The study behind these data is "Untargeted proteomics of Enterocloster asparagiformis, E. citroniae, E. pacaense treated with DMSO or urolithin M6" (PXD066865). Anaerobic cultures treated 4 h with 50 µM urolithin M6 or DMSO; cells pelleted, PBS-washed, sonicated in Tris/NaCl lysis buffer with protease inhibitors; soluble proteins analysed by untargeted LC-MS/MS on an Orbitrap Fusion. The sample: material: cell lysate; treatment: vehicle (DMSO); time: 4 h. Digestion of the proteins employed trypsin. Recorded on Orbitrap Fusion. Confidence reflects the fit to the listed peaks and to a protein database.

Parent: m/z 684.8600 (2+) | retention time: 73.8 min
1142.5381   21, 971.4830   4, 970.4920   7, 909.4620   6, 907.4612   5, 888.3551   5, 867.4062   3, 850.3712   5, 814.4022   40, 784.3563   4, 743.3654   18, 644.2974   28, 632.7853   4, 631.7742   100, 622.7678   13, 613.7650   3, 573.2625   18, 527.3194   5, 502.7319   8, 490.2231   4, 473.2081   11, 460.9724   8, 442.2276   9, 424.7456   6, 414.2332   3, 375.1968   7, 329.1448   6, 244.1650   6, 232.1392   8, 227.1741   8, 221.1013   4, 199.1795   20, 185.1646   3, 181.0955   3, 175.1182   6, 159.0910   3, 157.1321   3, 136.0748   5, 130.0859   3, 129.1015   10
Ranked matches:
- IIGDGVAVAPEDGR 99%
Modifications: none; Formula: C58H97N17O21; Monoisotopic mass: 1367.7045 Da; Cleavages seen: 8 of 13; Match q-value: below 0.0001; Source protein: PTS system IIBC component (CLOSTASPAR_01279, C0CWC5); Organism: [Clostridium] asparagiforme; Order taken from the database: G3-D4, G5-V6, P10-D12
Assigned peaks: 175.1182 [y(1)]; 199.1795 [a(2)]; 227.1741 [b(2)]; 232.1392 [y(2)]; 329.1448 [int. GDGV]; 573.2625 [y(5)]; 644.2974 [y(6)]; 743.3654 [y(7)]; 814.4022 [y(8)]; 970.4920 [y(10)]; 1142.5381 [y(12)]